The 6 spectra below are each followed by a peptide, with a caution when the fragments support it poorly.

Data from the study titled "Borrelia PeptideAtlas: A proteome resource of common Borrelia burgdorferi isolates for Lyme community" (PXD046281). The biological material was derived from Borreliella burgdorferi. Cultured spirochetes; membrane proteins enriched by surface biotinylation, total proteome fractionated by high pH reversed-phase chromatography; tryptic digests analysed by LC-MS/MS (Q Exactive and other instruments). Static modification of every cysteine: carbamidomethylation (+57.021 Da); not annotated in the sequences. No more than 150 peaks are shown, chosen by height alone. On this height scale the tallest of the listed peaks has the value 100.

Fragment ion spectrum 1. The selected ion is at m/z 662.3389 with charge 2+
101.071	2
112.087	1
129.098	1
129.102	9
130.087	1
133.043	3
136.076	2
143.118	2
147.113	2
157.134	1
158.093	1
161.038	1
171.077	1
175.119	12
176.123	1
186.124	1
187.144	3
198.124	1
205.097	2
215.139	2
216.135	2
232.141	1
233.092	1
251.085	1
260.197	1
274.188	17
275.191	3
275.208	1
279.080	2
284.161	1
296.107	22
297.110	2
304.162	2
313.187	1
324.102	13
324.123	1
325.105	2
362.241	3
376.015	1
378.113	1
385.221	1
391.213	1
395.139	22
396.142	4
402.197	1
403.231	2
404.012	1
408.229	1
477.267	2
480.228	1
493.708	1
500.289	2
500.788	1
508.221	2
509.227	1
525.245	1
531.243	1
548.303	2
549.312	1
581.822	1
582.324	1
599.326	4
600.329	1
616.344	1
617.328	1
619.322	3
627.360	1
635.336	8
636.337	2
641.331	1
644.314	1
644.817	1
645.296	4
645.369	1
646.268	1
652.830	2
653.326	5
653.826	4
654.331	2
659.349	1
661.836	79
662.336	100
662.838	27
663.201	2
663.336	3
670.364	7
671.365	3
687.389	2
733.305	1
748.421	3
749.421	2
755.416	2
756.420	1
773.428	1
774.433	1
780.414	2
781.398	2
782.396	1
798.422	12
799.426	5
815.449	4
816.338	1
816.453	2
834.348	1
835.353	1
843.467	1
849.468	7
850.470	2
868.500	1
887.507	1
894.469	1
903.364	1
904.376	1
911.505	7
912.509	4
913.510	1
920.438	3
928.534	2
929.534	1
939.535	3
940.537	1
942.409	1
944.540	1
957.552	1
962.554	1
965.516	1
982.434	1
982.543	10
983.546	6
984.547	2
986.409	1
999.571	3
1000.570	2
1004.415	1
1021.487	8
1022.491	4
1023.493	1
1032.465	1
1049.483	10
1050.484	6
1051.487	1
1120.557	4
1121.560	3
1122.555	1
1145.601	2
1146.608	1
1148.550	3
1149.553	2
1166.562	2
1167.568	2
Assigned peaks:
| m/z | ion |
|---|---|
| 101.071 | Imm-Q |
| 112.087 | Imm-R-NH3 |
| 133.043 | a1 |
| 136.076 | Imm-Y |
| 158.093 | y1-NH3 |
| 175.119 | y1 |
| 176.123 | y1 13C |
| 274.188 | y2 |
| 275.191 | y2 13C |
| 296.107 | a2 |
| 297.110 | a2 13C |
| 313.187 | int. AIQ |
| 324.102 | b2 |
| 325.105 | b2 13C |
| 385.221 | y3-H2O |
| 395.139 | b3 |
| 396.142 | b3 13C |
| 403.231 | y3 |
| 408.229 | y7++ |
| 480.228 | a4 |
| 500.289 | y9++ |
| 500.788 | y9++ 13C |
| 508.221 | b4 |
| 509.227 | b4 13C |
| 525.245 | b9++ |
| 581.822 | y10++ |
| 582.324 | y10++ 13C |
| 599.326 | y5-NH3 |
| 600.329 | y5-NH3 13C |
| 652.830 | precursor-H2O++ |
| 653.326 | precursor-NH3++ |
| 653.826 | precursor-NH3++ 13C |
| 654.331 | precursor-NH3++ 13C2 |
| 661.836 | precursor++ |
| 662.336 | precursor++ 13C |
| 662.838 | precursor++ 13C2 |
| 663.336 | precursor++ 13C3 |
| 670.364 | y6-NH3 |
| 671.365 | y6-NH3 13C |
| 687.389 | y6 |
| 798.422 | y7-NH3 |
| 799.426 | y7-NH3 13C |
| 815.449 | y7 |
| 816.453 | y7 13C |
| 911.505 | y8-NH3 |
| 912.509 | y8-NH3 13C |
| 913.510 | y8-NH3 13C2 |
| 920.438 | b8 |
| 928.534 | y8 |
| 929.534 | y8 13C |
| 982.543 | y9-NH3 |
| 983.546 | y9-NH3 13C |
| 984.547 | y9-NH3 13C2 |
| 999.571 | y9 |
| 1000.570 | y9 13C |
| 1021.487 | a9 |
| 1022.491 | a9 13C |
| 1023.493 | a9 13C2 |
| 1032.465 | b9-NH3 |
| 1049.483 | b9 |
| 1050.484 | b9 13C |
| 1051.487 | b9 13C2 |
| 1120.557 | a10 |
| 1121.560 | a10 13C |
| 1122.555 | a10 13C2 |
| 1145.601 | y10-NH3 |
| 1146.608 | y10-NH3 13C |
| 1148.550 | b10 |
| 1149.553 | b10 13C |
Assignment: CYAIQAGREVR with an M+1 precursor
Certainty: confident, 99%

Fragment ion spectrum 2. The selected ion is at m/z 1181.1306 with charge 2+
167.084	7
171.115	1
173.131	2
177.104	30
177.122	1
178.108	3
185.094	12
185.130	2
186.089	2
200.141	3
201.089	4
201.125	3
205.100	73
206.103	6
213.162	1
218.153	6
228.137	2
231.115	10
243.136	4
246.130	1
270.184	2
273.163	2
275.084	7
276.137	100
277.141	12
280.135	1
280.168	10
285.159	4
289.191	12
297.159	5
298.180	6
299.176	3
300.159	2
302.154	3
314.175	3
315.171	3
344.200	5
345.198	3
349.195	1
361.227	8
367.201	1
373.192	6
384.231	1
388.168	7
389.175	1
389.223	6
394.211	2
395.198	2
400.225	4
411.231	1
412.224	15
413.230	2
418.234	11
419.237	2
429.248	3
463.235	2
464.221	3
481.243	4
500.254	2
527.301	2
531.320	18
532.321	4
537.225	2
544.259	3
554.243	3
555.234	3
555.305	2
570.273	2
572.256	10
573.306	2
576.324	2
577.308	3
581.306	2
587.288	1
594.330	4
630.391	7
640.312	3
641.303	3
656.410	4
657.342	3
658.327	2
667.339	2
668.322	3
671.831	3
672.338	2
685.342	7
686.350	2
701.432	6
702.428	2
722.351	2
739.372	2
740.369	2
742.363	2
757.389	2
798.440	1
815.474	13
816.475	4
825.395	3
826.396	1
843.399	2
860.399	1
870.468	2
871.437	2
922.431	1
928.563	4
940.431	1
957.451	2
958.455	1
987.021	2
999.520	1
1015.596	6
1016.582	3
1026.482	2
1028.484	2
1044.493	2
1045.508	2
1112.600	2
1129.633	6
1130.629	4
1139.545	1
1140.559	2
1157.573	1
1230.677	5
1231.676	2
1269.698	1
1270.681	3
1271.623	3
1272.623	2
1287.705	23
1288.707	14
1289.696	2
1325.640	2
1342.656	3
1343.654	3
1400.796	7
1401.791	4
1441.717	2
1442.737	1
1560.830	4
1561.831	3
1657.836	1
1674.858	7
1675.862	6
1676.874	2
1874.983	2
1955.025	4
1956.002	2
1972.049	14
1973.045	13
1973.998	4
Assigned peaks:
| m/z | ion |
|---|---|
| 167.084 | int. PS-H2O |
| 171.115 | int. IG |
| 177.104 | a2 |
| 178.108 | a2 13C |
| 185.094 | int. PS |
| 185.130 | int. AI |
| 186.089 | int. NA |
| 200.141 | y2-H2O |
| 201.089 | int. EA |
| 201.125 | y2-NH3 |
| 205.100 | b2 |
| 206.103 | b2 13C |
| 213.162 | int. VL |
| 218.153 | y2 |
| 228.137 | int. IN |
| 243.136 | int. LE |
| 275.084 | int. NC |
| 276.137 | b3 |
| 277.141 | b3 13C |
| 280.168 | int. IPS-H2O |
| 285.159 | int. NAV |
| 289.191 | y3 |
| 297.159 | int. SIN-H2O |
| 298.180 | int. IPS |
| 299.176 | int. INA |
| 314.175 | int. LEA |
| 315.171 | int. SIN |
| 361.227 | a4 |
| 388.168 | int. INC |
| 389.175 | int. INC 13C |
| 389.223 | b4 |
| 400.225 | y4-H2O |
| 412.224 | int. PSIN |
| 413.230 | int. PSIN 13C |
| 418.234 | y4 |
| 419.237 | y4 13C |
| 531.320 | y5 |
| 532.321 | y5 13C |
| 555.305 | b6-H2O |
| 572.256 | int. PSINC |
| 573.306 | b6 |
| 630.391 | y6 |
| 685.342 | int. PSINCI |
| 686.350 | int. PSINCI 13C |
| 701.432 | y7 |
| 702.428 | y7 13C |
| 798.440 | y8-NH3 |
| 815.474 | y8 |
| 816.475 | y8 13C |
| 928.563 | y9 |
| 1015.596 | y10 |
| 1129.633 | y11 |
| 1130.629 | y11 13C |
| 1230.677 | y12 |
| 1231.676 | y12 13C |
| 1269.698 | y13-H2O |
| 1270.681 | y13-NH3 |
| 1287.705 | y13 |
| 1288.707 | y13 13C |
| 1289.696 | y13 13C2 |
| 1400.796 | y14 |
| 1401.791 | y14 13C |
| 1560.830 | y15 |
| 1561.831 | y15 13C |
| 1657.836 | y16-NH3 |
| 1674.858 | y16 |
| 1675.862 | y16 13C |
| 1676.874 | y16 13C2 |
| 1874.983 | y18 |
| 1955.025 | y19-NH3 |
| 1956.002 | y19-NH3 13C |
| 1972.049 | y19 |
| 1973.045 | y19 13C |
Assignment: GFAIPSINCIGTNSINAVLEAAK with an M+1 precursor
Certainty: confident, 99%

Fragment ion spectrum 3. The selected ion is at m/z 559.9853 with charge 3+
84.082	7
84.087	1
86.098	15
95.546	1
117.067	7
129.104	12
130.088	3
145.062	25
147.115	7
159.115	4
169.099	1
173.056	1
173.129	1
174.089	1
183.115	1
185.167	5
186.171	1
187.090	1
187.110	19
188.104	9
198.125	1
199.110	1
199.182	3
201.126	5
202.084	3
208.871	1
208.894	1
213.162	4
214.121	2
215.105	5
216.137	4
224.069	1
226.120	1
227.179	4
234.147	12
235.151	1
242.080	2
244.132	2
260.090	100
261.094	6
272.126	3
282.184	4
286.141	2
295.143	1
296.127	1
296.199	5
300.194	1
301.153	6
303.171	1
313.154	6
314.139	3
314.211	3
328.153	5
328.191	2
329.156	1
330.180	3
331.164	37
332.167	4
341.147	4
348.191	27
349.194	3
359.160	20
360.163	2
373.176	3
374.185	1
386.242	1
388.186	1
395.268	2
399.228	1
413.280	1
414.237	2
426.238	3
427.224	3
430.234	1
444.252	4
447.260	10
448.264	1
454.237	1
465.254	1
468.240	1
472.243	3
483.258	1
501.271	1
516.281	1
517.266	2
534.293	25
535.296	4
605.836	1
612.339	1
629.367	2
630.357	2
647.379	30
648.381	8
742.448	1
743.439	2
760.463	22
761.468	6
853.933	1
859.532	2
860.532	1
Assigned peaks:
| m/z | ion |
|---|---|
| 84.082 | Imm-K-NH3 |
| 86.098 | Imm-L/I |
| 117.067 | int. SG-CO |
| 129.104 | y1-H2O |
| 130.088 | y1-NH3 |
| 145.062 | int. SG |
| 147.115 | y1 |
| 159.115 | int. SV-CO |
| 169.099 | int. SV-H2O |
| 173.056 | int. GD |
| 173.129 | int. LS-CO |
| 174.089 | int. NS-CO |
| 183.115 | int. LS-H2O |
| 185.167 | int. VI-CO |
| 186.171 | int. VI-CO 13C |
| 187.110 | int. SV |
| 199.182 | int. IL-CO |
| 201.126 | int. LS |
| 202.084 | int. NS |
| 213.162 | int. VI |
| 214.121 | int. VN |
| 215.105 | int. DV |
| 216.137 | y2-H2O |
| 227.179 | int. IL |
| 234.147 | y2 |
| 235.151 | y2 13C |
| 242.080 | int. SGD-H2O |
| 260.090 | int. SGD |
| 261.094 | int. SGD 13C |
| 272.126 | int. GDV |
| 282.184 | int. LSV-H2O |
| 296.199 | int. ILS-H2O |
| 300.194 | int. LSV |
| 301.153 | int. SVN |
| 314.211 | int. ILS |
| 328.191 | int. DVI |
| 330.180 | y3-H2O |
| 331.164 | y3-NH3 |
| 332.167 | y3-NH3 13C |
| 348.191 | y3 |
| 349.194 | y3 13C |
| 359.160 | int. SGDV |
| 360.163 | int. SGDV 13C |
| 388.186 | int. KSGD |
| 413.280 | int. VILS |
| 414.237 | int. LSVN |
| 430.234 | y4-NH3 |
| 447.260 | y4 |
| 448.264 | y4 13C |
| 465.254 | y13+++ |
| 517.266 | y5-NH3 |
| 534.293 | y5 |
| 535.296 | y5 13C |
| 629.367 | y6-H2O |
| 630.357 | y6-NH3 |
| 647.379 | y6 |
| 648.381 | y6 13C |
| 742.448 | y7-H2O |
| 743.439 | y7-NH3 |
| 760.463 | y7 |
| 761.468 | y7 13C |
| 859.532 | y8 |
| 860.532 | y8 13C |
Assignment: [+42.0106]-IKM[+15.9949]KSGDVILSVNSK with an M+1 precursor
Certainty: confident, 99%

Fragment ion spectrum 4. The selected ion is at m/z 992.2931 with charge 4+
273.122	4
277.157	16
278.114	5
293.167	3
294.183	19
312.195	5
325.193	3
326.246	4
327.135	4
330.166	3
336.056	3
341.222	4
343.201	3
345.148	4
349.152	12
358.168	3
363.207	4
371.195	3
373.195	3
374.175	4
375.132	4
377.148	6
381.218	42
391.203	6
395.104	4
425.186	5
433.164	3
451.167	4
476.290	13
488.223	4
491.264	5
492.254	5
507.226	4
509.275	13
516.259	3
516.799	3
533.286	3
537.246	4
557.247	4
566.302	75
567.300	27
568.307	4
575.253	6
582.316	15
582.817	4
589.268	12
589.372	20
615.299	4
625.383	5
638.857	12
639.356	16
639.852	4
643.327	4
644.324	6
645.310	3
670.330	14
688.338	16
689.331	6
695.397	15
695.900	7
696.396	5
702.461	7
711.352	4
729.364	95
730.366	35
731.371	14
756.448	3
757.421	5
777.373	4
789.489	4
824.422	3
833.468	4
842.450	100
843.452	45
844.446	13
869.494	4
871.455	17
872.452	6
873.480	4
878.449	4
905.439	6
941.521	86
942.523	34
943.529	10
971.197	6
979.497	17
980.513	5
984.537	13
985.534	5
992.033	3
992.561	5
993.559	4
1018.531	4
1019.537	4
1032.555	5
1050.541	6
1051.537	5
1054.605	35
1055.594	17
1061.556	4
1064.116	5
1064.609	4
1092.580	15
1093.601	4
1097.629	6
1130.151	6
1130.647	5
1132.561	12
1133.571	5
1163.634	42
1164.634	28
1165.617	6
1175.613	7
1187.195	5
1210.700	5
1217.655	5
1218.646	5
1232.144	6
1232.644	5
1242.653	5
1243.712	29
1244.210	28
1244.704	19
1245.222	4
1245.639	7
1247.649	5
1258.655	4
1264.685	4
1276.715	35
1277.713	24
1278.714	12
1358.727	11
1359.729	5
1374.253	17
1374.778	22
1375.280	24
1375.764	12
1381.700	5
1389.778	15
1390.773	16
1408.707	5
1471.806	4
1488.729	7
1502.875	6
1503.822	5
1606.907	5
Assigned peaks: -
Assignment: no confident match

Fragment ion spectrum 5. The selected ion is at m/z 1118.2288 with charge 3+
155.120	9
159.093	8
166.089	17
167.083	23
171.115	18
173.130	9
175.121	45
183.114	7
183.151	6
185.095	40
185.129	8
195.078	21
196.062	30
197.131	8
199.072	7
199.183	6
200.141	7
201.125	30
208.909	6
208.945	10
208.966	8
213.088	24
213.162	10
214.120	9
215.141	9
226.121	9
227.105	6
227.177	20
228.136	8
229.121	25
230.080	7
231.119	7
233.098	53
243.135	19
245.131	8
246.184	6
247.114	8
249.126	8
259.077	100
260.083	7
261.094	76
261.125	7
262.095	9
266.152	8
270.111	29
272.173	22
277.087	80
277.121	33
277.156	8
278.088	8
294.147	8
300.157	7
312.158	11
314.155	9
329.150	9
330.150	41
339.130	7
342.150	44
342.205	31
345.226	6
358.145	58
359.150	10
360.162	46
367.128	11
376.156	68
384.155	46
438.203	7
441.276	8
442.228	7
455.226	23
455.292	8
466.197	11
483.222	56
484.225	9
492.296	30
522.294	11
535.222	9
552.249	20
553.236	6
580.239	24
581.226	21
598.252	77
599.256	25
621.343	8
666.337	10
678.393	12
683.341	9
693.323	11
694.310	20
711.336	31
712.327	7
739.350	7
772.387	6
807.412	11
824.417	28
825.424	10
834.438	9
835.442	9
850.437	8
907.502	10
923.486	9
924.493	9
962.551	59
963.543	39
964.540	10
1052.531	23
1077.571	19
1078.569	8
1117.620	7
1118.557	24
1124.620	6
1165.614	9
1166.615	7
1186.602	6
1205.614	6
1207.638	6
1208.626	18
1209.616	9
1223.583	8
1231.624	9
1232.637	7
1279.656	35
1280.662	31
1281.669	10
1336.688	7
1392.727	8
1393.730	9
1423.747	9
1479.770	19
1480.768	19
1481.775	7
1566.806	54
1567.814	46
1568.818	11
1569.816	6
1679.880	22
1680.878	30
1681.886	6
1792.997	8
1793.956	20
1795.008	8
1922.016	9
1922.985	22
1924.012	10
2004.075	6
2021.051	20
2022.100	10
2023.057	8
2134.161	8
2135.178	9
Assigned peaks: -
Assignment: none found

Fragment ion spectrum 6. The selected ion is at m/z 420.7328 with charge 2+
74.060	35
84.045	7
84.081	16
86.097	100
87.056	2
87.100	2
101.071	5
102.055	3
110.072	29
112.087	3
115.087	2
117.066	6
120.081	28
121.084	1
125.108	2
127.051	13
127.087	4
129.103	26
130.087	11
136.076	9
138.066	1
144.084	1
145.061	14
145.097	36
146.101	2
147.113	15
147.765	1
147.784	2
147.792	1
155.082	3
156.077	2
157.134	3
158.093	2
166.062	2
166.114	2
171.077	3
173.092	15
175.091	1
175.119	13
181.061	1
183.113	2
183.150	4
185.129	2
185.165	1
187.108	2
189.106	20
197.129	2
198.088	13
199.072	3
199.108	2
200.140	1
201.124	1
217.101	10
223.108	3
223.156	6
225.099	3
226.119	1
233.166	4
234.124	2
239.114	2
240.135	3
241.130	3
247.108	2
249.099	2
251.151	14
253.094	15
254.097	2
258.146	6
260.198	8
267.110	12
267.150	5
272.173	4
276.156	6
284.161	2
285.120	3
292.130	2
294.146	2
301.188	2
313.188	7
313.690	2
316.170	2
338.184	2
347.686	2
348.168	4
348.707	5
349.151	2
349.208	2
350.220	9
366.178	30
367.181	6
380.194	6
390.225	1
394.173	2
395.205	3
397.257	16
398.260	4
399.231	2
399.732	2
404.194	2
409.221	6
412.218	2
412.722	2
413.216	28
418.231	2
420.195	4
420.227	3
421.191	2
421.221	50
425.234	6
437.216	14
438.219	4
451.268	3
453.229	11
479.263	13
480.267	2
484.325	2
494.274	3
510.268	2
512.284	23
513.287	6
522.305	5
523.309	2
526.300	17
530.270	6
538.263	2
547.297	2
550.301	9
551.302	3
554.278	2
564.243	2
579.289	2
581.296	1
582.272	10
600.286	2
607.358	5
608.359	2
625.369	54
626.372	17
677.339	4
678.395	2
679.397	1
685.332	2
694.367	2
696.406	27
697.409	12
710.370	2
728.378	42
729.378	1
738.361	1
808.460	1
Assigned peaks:
| m/z | ion |
|---|---|
| 74.060 | Imm-T |
| 84.081 | Imm-K-NH3 |
| 86.097 | Imm-L/I |
| 87.100 | Imm-L/I 13C |
| 110.072 | Imm-H |
| 129.103 | y1-H2O |
| 130.087 | y1-NH3 |
| 147.113 | y1 |
| 187.108 | a2 |
| 260.198 | y2 |
| 313.188 | y5++ |
| 313.690 | y5++ 13C |
| 348.707 | y6++ |
| 349.208 | y6++ 13C |
| 366.178 | int. LDH |
| 367.181 | int. LDH 13C |
| 397.257 | y3 |
| 398.260 | y3 13C |
| 437.216 | int. ALDH |
| 438.219 | int. ALDH 13C |
| 479.263 | int. LDHI |
| 480.267 | int. LDHI 13C |
| 494.274 | y4-H2O |
| 512.284 | y4 |
| 513.287 | y4 13C |
| 607.358 | y5-H2O |
| 608.359 | y5-H2O 13C |
| 625.369 | y5 |
| 626.372 | y5 13C |
| 678.395 | y6-H2O |
| 679.397 | y6-H2O 13C |
| 696.406 | y6 |
| 697.409 | y6 13C |
Assignment: [+42.0106]-TALDHIK with an M+1 precursor
Certainty: probable, 90%